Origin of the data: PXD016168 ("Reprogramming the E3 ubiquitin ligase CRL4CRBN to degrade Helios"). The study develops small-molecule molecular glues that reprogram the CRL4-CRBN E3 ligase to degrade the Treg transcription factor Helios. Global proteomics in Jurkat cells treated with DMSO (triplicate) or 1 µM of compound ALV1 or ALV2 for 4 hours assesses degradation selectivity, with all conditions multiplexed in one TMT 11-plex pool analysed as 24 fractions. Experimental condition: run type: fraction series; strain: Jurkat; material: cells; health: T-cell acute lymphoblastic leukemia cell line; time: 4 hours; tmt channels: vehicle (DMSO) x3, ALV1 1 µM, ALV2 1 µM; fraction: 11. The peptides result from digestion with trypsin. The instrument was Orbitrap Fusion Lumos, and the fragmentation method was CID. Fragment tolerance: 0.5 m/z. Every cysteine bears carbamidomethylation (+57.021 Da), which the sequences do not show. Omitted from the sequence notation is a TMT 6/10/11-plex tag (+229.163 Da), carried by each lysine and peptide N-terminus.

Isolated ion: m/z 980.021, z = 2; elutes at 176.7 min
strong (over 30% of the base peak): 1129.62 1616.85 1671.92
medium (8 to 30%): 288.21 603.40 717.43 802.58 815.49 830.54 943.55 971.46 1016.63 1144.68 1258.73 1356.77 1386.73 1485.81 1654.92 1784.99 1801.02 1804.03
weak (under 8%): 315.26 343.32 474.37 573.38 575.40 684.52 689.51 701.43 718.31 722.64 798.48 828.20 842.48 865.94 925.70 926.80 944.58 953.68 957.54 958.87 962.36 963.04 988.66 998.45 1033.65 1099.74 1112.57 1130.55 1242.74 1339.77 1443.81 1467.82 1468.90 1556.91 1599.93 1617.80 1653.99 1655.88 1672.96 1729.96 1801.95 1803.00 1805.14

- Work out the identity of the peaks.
  288.21 [y2], 315.26 [a1], 343.32 [b1], 474.37 [b2], 573.38 [y5], 575.40 [a3], 603.40 [b3], 684.52 [y6-NH3], 689.51 [a4], 701.43 [y6], 717.43 [b4], 718.31 [b4 M+1], 798.48 [y7-NH3], 802.58 [a5], 815.49 [y7], 830.54 [b5], 943.55 [y8], 944.58 [y8 M+1], 988.66 [a6], 998.45 [b6-H2O], 1016.63 [b6], 1112.57 [y9-NH3], 1129.62 [y9], 1130.55 [y9 M+1], 1144.68 [b7], 1242.74 [y10], 1258.73 [b8], 1339.77 [y11-NH3], 1356.77 [y11], 1386.73 [b9], 1443.81 [b10], 1467.82 [y12-H2O], 1468.90 [y12-NH3], 1485.81 [y12], 1556.91 [b11], 1599.93 [y13-NH3], 1616.85 [y13], 1617.80 [y13 M+1], 1653.99 [b12-H2O], 1654.92 [b12-NH3], 1655.88 [b12-NH3 M+1], 1671.92 [b12], 1672.96 [b12 M+1], 1784.99 [b13]

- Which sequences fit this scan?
  1. IMENIWQNQGLDLR [almost certain, 99%]